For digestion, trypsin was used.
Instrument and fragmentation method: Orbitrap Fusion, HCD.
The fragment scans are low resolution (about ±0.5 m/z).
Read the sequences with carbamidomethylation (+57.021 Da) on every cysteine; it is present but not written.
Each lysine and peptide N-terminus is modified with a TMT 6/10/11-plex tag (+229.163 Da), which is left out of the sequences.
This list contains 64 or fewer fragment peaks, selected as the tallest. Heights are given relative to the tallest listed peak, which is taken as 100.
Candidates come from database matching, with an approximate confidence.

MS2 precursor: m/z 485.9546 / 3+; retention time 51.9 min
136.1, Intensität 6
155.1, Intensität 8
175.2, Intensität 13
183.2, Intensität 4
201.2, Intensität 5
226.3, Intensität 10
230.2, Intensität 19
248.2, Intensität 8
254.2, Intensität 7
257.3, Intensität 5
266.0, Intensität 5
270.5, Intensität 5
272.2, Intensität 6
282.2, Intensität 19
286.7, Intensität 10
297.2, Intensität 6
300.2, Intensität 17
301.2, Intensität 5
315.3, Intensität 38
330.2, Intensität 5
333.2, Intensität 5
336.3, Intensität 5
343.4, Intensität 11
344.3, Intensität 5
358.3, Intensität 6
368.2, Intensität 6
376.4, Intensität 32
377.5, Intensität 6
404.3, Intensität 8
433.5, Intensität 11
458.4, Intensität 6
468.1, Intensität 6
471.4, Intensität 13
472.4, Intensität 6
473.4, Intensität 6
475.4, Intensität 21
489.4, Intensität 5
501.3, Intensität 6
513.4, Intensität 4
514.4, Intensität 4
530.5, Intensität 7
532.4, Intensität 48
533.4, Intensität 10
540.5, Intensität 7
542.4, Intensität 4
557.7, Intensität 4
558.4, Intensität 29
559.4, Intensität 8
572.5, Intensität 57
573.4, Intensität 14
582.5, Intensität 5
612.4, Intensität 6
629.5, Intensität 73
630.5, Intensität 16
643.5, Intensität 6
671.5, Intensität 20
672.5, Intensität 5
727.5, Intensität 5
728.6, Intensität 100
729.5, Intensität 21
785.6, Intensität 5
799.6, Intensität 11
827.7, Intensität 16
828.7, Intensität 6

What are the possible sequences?
  LQSLGVPGAAASR, almost certain

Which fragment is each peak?
- 175.2: y1
- 315.3: a1 or y7^2
- 333.2: y3
- 343.4: b1
- 404.3: y4
- 458.4: y5-17
- 471.4: b2
- 475.4: y5
- 514.4: y6-18
- 530.5: a3
- 532.4: y6
- 533.4: y6 M+1
- 540.5: b3-18
- 558.4: b3
- 559.4: b3 M+1
- 629.5: y7
- 630.5: y7 M+1
- 643.5: a4
- 671.5: b4
- 672.5: b4 M+1
- 728.6: b5 or y8
- 785.6: y9
- 827.7: b6
- 828.7: b6 M+1

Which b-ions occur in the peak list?
b1, b2, b3, b4 and b6.